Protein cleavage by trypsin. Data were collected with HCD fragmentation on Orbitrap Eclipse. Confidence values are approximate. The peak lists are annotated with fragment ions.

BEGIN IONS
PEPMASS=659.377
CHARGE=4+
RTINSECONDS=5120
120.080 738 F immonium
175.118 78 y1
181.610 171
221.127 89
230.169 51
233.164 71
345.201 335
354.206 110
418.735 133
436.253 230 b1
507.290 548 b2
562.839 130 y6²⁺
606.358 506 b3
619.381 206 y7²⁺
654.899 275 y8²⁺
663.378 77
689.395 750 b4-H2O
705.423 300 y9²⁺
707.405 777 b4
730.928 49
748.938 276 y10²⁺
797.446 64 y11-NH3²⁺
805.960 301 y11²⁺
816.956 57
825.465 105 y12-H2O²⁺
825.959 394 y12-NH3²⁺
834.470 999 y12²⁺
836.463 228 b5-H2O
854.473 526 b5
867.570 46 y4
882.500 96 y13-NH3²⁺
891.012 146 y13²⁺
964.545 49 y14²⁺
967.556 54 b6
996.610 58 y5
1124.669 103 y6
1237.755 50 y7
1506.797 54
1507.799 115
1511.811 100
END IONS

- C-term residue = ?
  It is arginine (R).

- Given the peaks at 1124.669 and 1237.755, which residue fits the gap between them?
  The match is leucine or isoleucine (L/I): gap 113.086, residue mass 113.084.

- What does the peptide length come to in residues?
  The peptide has 18 residues.

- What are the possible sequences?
  [+304.2071]-MAVTFIGNSTAIQELFK[+304.2071]R
Probability: 99%

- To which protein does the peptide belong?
  Tubulin beta chain (TUBB, P07437), residues 363 to 380.

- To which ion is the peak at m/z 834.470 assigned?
  What appears at m/z 834.470 is y12²⁺, namely the last 12 residues (GNSTAIQELFKR), charge 2+.